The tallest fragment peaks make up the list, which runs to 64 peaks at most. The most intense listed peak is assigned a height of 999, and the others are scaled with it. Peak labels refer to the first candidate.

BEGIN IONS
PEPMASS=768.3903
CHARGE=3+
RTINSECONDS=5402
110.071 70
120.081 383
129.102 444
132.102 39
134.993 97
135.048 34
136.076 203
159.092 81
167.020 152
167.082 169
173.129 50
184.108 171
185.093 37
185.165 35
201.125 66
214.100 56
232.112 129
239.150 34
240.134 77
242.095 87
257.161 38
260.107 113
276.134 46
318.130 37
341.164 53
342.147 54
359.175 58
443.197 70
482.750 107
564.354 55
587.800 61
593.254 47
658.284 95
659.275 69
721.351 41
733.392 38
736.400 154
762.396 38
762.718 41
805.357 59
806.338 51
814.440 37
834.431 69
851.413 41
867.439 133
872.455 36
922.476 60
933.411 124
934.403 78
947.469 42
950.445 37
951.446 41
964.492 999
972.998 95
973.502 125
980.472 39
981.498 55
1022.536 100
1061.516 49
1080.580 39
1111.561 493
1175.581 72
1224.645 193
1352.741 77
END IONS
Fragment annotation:
120.081  imm F
132.102  y1
136.076  imm Y
173.129  internal VT-CO
201.125  internal VT
232.112  a2
242.095  b2-H2O
257.161  internal QK
260.107  b2
276.134  internal FQ
318.130  internal TTD
341.164  b3-H2O
342.147  b3-NH3
359.175  b3
443.197  b4-NH3
482.750  y8^2+
564.354  y4
587.800  b10-H2O^2+
658.284  b6-H2O
659.275  b6-NH3
736.400  y6
762.718  precursor-NH3^3+
805.357  b7-H2O
806.338  b7-NH3
814.440  y13^2+
867.439  y7
922.476  y15^2+
933.411  b8-H2O
934.403  b8-NH3
947.469  y8-NH3
964.492  y8
972.998  y16^2+
973.502  y16^2+ 13C
1022.536  y17^2+
1061.516  b9-H2O
1111.561  y9
1175.581  b10-NH3
1224.645  y10
1352.741  y11
Putative IDs: {"QMVTTDFQKIFPMGDRLYI": 0.99}
Mods: none | Theoretical neutral mass: 2302.1490 Da | Bonds covered: 12 of 18 | Protein match: Proteasome subunit beta type-3 (PSMB3, P49720) | Position in protein: 33-51 | Organism: Homo sapiens | Measured neutral mass: 2302.149 Da | Residues whose order the peaks leave open: Q1-M2, T5-D6, F7-Q8, G14-D15, R16-Y18

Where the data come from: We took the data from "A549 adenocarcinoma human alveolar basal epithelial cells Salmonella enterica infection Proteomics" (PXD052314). Species listed for the study: Escherichia coli and Homo sapiens. Enzyme: none (no digestion step). The mass spectrometer used was Orbitrap Exploris 480, with HCD as the fragmentation method.